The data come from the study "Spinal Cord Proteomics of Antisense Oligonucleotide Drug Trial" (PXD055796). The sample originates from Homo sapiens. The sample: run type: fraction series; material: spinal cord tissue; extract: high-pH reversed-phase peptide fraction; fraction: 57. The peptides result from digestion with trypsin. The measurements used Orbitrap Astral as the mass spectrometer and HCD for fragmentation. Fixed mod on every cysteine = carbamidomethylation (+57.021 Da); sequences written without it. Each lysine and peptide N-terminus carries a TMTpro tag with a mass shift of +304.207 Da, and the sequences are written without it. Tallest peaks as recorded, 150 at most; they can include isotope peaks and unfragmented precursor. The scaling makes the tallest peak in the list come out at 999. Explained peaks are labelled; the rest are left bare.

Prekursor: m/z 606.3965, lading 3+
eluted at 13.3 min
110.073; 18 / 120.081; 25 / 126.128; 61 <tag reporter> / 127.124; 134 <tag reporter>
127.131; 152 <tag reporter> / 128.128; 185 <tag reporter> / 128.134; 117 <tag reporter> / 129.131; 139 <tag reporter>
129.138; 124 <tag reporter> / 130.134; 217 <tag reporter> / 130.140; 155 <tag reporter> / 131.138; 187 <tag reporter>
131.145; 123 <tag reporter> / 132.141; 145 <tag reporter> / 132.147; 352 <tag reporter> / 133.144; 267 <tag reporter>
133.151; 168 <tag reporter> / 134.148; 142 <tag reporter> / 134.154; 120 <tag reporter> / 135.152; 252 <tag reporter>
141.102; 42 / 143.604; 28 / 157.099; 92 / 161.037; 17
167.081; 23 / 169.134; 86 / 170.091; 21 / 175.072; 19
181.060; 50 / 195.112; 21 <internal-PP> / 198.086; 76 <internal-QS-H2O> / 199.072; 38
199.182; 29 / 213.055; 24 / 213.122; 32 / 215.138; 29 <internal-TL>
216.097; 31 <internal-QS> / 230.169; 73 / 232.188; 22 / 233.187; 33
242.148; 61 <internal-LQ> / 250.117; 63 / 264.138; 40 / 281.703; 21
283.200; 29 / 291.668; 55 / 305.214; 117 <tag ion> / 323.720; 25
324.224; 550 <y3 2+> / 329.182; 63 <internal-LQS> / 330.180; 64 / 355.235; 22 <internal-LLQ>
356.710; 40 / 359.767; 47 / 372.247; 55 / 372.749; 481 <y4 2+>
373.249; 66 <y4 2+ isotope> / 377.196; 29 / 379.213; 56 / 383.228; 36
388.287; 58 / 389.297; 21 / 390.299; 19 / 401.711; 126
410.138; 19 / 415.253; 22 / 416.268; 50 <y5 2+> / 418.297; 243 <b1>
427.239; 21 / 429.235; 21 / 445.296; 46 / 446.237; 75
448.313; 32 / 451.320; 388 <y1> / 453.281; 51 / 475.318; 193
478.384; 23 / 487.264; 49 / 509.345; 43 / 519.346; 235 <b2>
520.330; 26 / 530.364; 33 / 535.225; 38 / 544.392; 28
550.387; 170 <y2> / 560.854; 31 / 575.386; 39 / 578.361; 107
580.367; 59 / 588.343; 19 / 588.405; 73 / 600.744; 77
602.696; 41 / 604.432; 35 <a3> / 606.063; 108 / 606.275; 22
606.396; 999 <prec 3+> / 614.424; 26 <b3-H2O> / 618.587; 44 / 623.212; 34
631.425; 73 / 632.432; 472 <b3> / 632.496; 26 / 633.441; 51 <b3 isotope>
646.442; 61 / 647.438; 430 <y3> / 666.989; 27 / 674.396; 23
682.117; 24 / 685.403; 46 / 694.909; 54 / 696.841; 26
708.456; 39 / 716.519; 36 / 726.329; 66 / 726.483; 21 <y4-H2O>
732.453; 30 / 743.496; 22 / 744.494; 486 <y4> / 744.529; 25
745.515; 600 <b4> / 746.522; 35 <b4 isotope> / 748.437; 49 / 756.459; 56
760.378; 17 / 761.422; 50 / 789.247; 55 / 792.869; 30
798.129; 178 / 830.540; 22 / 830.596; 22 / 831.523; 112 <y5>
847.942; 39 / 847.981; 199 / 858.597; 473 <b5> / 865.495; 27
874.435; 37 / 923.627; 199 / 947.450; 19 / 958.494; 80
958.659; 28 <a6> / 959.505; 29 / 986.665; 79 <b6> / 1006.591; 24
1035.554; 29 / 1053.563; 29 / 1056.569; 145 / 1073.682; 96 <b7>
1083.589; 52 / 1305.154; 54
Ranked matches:
1) ITLLLQSPPVK | 0.99
Modified residues: only the fixed ones; Chemical formula: C73[13C]14H151N15[15N]4O21; Calculated monoisotopic mass: 1816.1683 Da; Share of listed intensity explained: 66%; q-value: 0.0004; From protein: E3 ubiquitin-protein ligase HECW2 (HECW2, Q9P2P5); Protein's organism: Homo sapiens